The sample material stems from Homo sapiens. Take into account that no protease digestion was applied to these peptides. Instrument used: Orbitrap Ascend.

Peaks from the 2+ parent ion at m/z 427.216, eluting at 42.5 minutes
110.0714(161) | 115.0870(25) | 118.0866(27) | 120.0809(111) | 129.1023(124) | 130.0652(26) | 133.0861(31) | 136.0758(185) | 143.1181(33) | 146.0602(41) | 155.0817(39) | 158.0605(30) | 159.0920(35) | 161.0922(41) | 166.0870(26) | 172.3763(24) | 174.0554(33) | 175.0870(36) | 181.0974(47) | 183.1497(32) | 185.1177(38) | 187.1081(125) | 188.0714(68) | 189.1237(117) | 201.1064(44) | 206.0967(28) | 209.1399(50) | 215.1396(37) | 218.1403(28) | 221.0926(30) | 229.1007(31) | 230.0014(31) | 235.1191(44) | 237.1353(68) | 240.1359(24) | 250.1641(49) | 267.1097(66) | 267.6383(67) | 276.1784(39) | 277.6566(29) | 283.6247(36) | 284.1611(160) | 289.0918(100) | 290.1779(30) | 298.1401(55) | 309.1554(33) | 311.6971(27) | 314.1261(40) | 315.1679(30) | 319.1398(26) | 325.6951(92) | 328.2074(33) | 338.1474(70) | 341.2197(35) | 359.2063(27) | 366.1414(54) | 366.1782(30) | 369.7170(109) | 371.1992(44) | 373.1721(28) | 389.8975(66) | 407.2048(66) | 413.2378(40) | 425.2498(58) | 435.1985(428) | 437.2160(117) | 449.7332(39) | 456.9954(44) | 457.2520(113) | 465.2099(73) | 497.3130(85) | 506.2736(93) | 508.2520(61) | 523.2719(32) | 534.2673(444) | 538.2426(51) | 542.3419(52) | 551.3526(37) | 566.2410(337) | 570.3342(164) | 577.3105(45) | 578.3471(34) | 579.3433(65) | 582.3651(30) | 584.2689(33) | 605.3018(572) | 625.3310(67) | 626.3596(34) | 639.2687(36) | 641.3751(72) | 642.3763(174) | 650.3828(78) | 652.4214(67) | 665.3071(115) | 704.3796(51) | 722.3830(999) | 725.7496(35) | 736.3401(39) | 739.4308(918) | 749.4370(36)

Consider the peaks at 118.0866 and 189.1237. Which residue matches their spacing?
Gap 71.0371: alanine (A), residue mass 71.0371.

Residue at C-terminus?
V, that is, valine.

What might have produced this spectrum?
MPAEHVAV 0.98

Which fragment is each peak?
y7 722.38
int PAEHVA 605.30
int PAEHV 534.27
int PAEH 435.20
b5 566.24
immonium H 110.07
y2 189.12
int AEHV 437.22
b6 665.31
int AEH 338.15
y6 625.33
y4 425.25
int PAE 298.14
y7-H2O 704.38
a5 538.24
a2 201.11
b7 736.34
b5++ 283.62
b2 229.10
int EHV 366.18
y1 118.09

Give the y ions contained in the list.
y1, y2, y4, y6 and y7.

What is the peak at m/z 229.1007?
That's b2 at m/z 229.1007, in other words the first 2 residues (MP), charge 1+.